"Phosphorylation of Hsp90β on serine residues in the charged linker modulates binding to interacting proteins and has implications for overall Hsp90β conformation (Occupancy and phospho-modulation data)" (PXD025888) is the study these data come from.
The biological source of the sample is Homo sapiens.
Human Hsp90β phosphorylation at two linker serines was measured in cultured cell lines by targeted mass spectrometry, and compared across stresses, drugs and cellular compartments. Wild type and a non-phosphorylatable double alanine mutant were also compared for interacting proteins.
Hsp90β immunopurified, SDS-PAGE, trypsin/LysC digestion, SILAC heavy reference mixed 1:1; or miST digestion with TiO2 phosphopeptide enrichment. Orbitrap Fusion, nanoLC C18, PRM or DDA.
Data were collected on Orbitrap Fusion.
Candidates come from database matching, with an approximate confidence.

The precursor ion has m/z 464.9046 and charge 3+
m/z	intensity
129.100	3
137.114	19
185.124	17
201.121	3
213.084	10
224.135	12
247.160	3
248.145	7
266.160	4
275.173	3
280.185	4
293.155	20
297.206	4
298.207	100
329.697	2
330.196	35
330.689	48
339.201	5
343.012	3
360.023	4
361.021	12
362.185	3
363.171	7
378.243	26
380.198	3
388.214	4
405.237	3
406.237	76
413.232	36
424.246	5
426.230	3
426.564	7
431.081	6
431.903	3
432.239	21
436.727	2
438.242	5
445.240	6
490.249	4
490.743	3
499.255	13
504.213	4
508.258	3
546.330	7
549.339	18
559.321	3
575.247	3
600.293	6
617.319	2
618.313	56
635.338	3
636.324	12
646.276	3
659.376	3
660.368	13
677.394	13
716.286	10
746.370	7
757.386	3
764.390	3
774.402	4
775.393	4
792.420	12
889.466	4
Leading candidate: R[Label:13C(6)15N(4)]GS[Phospho]LPDQK[Label:13C(6)15N(2)]DLR[Label:13C(6)15N(4)]
Probability: 0.99
PTMs: a heavy SILAC label on R1, phosphorylation on S3, a heavy SILAC label on K8 and a heavy SILAC label on R11 | Formula: C35[13C]18H94N9[15N]10O21P | Theoretical neutral mass: 1391.6917 Da | Precursor error: +0.2 ppm | Backbone bonds with an ion: 8 of 10 | Stretches of unproven order: R1-G2, S3-L4
Interpreted peaks: y2 = 298.207, b4-H3PO4 = 406.237, b6-H3PO4 = 618.313, y5-NH3++ = 330.689, y3 = 413.232, y5-H2O++ = 330.196, parent-H3PO4+++ = 432.239, b3-H3PO4 = 293.155, y4 = 549.339, y1 = 185.124, y5-NH3 = 660.368, b9-H3PO4++ = 499.255, y5 = 677.394, y6 = 792.420, b2 = 224.135, b6 = 716.286, PD internal = 213.084, b7-H3PO4 = 746.370, y7++ = 445.240, y5++ = 339.201, y6-NH3 = 775.393, y7 = 889.466, b4 = 504.213, DQK[Label:13C(6)15N(2)] internal = 380.198, y4++ = 275.173, y7-NH3++ = 436.727